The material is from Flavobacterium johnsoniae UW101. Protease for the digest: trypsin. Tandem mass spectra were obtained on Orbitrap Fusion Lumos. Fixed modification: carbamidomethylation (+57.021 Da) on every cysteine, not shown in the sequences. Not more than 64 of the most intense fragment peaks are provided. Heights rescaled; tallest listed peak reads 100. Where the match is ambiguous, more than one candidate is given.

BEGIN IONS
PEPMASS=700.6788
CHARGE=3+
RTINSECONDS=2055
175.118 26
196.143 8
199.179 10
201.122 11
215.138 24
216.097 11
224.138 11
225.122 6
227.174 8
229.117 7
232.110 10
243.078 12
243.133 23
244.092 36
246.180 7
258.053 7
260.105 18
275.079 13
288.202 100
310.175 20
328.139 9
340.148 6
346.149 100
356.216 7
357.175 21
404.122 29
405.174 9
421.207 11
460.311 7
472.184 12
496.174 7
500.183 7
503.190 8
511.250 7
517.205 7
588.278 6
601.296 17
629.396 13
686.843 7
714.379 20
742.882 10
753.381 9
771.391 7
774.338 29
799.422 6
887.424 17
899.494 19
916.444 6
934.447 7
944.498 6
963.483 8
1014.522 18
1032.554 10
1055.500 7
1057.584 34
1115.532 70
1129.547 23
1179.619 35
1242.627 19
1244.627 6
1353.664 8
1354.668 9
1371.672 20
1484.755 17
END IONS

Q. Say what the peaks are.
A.
232.110 a2
260.105 b2
310.175 y2
346.149 a3
356.216 int EII
357.175 int NEI
404.122 int CNE
421.207 y3-NH3
503.190 b4
517.205 int CNEI
601.296 y4
714.379 y5
742.882 y12(2+)
799.422 y13(2+)
887.424 b15-NH3(2+)
899.494 y7
1014.522 y8
1129.547 y9
1242.627 y10
1353.664 y11-H2O
1354.668 y11-H2O isotope
1371.672 y11
1484.755 y12

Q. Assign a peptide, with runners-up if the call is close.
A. VCNEIIELDN(+0.98)GKLYQYK
Certainty: 99%